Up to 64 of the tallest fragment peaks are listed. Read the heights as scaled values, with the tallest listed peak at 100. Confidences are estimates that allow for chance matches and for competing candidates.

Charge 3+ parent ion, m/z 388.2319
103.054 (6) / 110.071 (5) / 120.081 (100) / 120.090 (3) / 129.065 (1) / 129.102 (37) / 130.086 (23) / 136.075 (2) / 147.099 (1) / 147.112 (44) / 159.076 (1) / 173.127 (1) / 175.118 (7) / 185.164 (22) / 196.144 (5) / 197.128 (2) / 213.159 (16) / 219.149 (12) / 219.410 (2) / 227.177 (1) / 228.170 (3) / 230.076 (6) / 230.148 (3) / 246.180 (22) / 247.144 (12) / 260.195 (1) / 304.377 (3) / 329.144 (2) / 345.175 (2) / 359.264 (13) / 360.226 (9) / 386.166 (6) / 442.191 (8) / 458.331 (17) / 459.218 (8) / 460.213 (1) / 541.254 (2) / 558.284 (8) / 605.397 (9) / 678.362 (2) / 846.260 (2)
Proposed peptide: TKDNVFVLVK - very strong, 99%
Cleavages seen: 8 of 9 | Precursor neutral mass: 1161.674 Da
Ion assignments: y1 (147.11), y2 (246.18), y3 (359.26), y4 (458.33), y5 (605.40), b2 (230.15), b3 (345.18), b4 (459.22), b5 (558.28), y1-H2O (129.10), y1-NH3 (130.09), y2-H2O (228.17), b4-NH3 (442.19), b5-NH3 (541.25), int VL-CO (185.16), int VL (213.16), int VF-CO (219.15), int DN (230.08), int VF (247.14), int DNV (329.14), int FVL (360.23), imm(F) (120.08)

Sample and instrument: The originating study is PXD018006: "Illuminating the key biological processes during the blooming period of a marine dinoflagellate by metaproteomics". The sample under study is from Prorocentrum donghaiense. Recorded for this sample: material: cells (field phytoplankton); setting: coastal sea, dinoflagellate bloom area; extract: tryptic peptides, high-pH reversed-phase fraction. Proteins were digested with trypsin. Fragmentation by HCD; spectra measured on Q Exactive HF.